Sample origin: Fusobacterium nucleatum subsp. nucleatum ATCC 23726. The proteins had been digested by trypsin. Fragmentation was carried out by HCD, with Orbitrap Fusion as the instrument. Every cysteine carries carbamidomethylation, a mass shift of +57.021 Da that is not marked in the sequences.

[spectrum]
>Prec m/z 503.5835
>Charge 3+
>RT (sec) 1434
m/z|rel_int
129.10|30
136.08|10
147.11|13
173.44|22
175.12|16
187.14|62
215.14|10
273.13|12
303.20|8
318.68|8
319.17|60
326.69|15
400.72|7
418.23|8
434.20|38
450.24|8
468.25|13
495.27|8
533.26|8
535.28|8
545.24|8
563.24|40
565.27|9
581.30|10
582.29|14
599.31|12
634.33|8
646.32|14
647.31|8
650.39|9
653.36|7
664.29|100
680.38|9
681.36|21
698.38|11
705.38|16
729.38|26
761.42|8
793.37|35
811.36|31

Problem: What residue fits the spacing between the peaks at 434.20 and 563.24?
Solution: Observed difference: 129.04. Matching residue: glutamate (E). Residue mass: 129.04.

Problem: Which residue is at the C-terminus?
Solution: Residue: arginine (R).

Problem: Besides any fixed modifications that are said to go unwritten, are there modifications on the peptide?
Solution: Nope.

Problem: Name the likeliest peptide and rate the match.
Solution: QDKINVFTEDGSR (confidence 0.99)

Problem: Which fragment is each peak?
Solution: y1 = 175.12, y3 = 319.17, y4 = 434.20, b4-NH3 = 468.25, y5-H2O = 545.24, y5 = 563.24, b5-H2O = 581.30, b5-NH3 = 582.29, b5 = 599.31, y6 = 664.29, b6-H2O = 680.38, b6-NH3 = 681.36, b6 = 698.38, y7 = 811.36

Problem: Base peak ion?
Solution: The ion y6 gives the peak at m/z 664.29; it corresponds to the last 6 residues (TEDGSR), charge 1+.

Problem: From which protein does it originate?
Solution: Fe(3+) ions import ATP-binding protein FbpC (fbpC, Q8RGC8), residues 342 to 354.